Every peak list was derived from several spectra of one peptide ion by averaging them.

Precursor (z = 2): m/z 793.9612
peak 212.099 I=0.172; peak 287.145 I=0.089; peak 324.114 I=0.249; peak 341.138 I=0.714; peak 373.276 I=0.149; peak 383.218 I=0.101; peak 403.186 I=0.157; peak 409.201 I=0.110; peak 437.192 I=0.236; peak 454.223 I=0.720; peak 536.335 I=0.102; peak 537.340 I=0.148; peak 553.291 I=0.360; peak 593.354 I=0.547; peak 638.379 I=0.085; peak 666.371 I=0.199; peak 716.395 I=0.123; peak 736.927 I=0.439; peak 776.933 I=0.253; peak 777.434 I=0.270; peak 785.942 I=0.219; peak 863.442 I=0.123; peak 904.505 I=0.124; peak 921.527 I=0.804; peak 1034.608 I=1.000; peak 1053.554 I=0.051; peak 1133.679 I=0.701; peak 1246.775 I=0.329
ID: NPEIVLQSIGYLLK (confidence 99%)
Calculated mass: 1585.9079 Da; Explained intensity: 82%; Backbone bonds with an ion: 9 of 13; Stretches of unproven order: Q7-I9, L12-K14
Interpreted peaks:
* 212.099 = b2
* 324.114 = b3-NH3
* 341.138 = b3
* 373.276 = y3
* 437.192 = b4-NH3
* 454.223 = b4
* 536.335 = y4
* 553.291 = b5
* 593.354 = y5
* 638.379 = a6
* 666.371 = b6
* 736.927 = y13++
* 863.442 = b8-H2O
* 904.505 = y8-NH3
* 921.527 = y8
* 1034.608 = y9
* 1133.679 = y10
* 1246.775 = y11

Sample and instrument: Sample origin: Zea mays. Acquired with CID fragmentation.